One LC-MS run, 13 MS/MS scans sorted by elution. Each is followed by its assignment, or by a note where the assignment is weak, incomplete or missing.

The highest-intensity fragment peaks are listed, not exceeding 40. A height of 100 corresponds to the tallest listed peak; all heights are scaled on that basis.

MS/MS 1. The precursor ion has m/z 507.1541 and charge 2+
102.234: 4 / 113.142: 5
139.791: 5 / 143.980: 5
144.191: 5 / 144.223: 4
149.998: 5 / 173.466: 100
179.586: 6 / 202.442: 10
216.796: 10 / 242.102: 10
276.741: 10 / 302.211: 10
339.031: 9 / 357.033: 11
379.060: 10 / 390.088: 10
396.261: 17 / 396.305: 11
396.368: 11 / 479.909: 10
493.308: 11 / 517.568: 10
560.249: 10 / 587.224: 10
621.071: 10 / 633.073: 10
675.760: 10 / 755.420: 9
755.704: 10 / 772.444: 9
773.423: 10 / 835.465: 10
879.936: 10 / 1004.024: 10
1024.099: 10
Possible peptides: unidentified

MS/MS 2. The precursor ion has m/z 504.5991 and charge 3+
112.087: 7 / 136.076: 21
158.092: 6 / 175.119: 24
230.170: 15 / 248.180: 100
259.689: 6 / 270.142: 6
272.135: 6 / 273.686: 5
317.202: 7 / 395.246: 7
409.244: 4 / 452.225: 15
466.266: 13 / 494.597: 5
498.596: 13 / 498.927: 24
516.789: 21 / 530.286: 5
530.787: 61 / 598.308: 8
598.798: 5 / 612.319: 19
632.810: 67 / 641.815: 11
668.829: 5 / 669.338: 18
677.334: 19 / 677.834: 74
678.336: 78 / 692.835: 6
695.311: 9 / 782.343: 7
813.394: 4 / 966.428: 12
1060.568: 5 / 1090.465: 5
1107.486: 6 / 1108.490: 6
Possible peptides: no peptide assigned

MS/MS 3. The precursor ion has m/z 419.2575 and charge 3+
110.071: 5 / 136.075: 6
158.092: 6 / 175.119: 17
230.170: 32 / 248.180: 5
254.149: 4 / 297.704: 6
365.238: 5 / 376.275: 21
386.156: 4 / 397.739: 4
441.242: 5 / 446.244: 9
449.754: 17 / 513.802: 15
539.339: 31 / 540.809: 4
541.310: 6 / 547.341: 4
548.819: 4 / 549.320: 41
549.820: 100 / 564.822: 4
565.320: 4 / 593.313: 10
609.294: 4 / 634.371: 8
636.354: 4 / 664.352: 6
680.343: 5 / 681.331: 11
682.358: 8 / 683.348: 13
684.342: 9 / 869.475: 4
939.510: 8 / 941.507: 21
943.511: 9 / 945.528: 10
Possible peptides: no peptide assigned

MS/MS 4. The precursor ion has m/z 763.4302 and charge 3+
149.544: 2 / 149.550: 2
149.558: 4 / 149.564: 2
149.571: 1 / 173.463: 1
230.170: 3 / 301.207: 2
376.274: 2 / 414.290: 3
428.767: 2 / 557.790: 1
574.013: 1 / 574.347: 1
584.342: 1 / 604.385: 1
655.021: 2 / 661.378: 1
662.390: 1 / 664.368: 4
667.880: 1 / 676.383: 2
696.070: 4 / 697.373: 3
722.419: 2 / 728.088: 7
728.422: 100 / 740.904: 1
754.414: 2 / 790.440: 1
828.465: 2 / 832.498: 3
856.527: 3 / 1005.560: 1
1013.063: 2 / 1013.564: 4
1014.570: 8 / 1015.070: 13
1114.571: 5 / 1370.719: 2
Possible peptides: not identified

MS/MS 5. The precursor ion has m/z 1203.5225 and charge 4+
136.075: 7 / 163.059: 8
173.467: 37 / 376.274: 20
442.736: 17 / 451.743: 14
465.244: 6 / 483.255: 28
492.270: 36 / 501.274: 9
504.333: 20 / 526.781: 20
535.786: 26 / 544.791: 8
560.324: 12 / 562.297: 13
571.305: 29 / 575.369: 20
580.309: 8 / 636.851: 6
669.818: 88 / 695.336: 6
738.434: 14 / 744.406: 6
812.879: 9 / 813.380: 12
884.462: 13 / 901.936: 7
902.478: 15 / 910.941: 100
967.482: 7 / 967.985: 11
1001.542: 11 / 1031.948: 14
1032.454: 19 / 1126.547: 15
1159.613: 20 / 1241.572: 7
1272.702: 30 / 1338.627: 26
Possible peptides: not identified

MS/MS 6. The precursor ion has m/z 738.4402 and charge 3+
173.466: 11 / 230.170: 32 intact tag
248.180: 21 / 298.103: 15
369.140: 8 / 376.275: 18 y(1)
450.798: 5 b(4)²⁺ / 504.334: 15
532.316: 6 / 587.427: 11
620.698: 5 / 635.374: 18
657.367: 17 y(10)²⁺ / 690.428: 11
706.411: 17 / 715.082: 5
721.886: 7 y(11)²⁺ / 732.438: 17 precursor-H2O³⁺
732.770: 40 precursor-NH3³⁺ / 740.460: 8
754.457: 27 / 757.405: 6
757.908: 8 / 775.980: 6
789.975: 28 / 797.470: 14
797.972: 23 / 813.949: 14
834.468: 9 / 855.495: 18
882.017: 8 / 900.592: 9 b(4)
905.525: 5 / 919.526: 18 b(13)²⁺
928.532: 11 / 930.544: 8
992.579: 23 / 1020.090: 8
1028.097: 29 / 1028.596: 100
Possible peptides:
1. (+229.16)-ALK(+229.16)ESHAGEIETLK(+229.16) | 40%

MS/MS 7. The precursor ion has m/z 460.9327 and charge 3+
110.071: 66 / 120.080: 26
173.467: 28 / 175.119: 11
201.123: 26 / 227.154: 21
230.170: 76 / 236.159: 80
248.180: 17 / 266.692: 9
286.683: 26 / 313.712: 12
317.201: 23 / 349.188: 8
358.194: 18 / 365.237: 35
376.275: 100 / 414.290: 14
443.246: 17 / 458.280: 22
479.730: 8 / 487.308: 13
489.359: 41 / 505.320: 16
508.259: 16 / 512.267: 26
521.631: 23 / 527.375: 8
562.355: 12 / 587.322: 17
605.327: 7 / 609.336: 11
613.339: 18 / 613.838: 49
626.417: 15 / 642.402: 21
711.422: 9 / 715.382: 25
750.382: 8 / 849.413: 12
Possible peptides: unidentified

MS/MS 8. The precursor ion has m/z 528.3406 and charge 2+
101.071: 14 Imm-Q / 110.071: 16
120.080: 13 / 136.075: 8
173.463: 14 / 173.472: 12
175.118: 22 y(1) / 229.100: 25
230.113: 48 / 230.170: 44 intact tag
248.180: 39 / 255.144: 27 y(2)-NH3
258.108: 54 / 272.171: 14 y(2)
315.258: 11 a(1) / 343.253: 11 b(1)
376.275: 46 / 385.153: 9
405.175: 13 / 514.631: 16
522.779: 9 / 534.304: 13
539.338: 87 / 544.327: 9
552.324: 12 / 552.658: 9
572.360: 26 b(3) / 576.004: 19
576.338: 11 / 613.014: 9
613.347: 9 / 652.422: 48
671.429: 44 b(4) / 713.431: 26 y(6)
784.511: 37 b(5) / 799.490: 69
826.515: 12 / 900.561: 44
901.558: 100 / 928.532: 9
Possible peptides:
1. (+229.16)-ITQVIPR | 75%

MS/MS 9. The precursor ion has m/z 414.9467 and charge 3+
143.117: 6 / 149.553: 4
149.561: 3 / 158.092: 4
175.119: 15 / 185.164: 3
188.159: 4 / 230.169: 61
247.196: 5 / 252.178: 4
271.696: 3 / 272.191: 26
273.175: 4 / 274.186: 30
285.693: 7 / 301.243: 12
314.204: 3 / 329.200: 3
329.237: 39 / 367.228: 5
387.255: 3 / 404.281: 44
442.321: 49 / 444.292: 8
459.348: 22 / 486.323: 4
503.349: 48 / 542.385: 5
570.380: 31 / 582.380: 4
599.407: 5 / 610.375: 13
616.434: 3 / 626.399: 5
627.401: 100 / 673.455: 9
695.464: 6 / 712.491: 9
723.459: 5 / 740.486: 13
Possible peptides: not identified

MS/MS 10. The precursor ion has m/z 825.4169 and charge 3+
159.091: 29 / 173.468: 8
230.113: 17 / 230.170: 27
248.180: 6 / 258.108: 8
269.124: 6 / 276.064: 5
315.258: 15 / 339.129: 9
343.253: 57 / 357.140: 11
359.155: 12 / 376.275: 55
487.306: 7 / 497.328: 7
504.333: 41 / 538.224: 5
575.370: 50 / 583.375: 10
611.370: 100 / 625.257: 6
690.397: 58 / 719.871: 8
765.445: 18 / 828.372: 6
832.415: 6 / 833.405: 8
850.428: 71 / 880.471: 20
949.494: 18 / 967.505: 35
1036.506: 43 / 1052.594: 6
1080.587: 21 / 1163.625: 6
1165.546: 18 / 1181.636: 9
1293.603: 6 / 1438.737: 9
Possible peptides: not identified

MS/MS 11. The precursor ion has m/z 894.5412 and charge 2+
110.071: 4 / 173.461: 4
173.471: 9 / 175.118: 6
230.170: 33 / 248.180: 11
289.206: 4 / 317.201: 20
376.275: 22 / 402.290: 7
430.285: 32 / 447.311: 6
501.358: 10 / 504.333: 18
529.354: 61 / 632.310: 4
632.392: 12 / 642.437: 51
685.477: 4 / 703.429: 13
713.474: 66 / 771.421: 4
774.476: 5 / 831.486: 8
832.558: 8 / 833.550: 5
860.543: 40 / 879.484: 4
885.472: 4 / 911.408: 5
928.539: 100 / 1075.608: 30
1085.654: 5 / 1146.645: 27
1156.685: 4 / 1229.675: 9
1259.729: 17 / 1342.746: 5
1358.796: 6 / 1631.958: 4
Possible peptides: not identified

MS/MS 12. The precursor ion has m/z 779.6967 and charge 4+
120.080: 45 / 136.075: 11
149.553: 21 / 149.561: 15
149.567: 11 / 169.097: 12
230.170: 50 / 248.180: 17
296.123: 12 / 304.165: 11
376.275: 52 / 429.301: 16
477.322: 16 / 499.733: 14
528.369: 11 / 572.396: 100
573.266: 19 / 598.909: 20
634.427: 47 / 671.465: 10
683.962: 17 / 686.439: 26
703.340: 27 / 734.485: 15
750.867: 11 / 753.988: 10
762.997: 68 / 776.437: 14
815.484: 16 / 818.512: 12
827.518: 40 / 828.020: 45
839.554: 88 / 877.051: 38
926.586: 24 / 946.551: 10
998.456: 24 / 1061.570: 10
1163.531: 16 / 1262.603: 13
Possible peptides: unassigned

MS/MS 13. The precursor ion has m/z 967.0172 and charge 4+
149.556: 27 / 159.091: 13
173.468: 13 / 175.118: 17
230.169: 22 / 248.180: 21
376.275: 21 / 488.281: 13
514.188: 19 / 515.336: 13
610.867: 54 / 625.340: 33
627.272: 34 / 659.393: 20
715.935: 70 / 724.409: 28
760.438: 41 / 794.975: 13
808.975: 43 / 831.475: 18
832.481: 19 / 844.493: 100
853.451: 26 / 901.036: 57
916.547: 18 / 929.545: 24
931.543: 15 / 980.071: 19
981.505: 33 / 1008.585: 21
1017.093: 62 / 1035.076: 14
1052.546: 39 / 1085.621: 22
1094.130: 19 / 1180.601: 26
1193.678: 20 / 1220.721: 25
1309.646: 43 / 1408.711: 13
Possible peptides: no peptide assigned

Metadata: The material is from Thermochaetoides thermophila. Experimental condition: strain: CGMCC 3.17990; material: mycelium; medium: CCM medium; time: 3 days growth; temperature: 30, 50 and 55 °C mixed in one TMT set; fraction: 13. The protease used was trypsin. Data were collected with HCD fragmentation on Q Exactive Plus.